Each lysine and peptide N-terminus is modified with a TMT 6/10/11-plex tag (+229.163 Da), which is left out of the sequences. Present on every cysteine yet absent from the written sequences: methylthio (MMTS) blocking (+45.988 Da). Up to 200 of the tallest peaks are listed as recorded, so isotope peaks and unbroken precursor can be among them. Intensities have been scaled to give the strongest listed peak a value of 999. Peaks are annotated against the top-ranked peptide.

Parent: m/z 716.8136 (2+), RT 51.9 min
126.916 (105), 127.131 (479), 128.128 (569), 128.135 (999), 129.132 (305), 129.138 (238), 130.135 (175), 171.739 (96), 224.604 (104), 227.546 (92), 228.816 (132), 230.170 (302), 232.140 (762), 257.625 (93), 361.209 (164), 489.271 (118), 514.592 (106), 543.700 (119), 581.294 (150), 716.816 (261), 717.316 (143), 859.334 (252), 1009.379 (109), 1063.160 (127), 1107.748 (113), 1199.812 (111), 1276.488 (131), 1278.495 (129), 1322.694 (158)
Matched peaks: 232.140 y2 | 361.209 b1 | 581.294 b3 | 859.334 b5 | 716.816 parent(2+) | 230.170 whole tag | 127.131 reporter | 128.128 reporter | 128.135 reporter | 129.132 reporter | 129.138 reporter | 130.135 reporter | 717.316 parent(2+) M+1
Proposed peptide: MYGCEVGADGR
How sure: very likely, 90%
Mods: only the fixed ones; Theoretical neutral mass: 1431.6148 Da; Precursor error: -1.5 ppm; Bonds covered: 4 of 10; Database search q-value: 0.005

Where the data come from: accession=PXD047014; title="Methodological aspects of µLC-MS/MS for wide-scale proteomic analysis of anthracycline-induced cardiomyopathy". This one is from Oryctolagus cuniculus. LV myocardium lysed in SDC/urea, TCEP/MMTS, acetone precipitation, Lys-C/trypsin digestion, TMT 10-plex labelling and pooling, high-pH reversed-phase fractionation, microflow (HALO C18, 1 mm) or nanoflow LC on Q Exactive Plus, positive mode MS2. Sample details: strain: New Zealand White; material: left ventricular myocardium; tmt channels: daunorubicin-treated and saline control, 3 animals each. Cleavage enzyme: trypsin. The fragmentation method was HCD.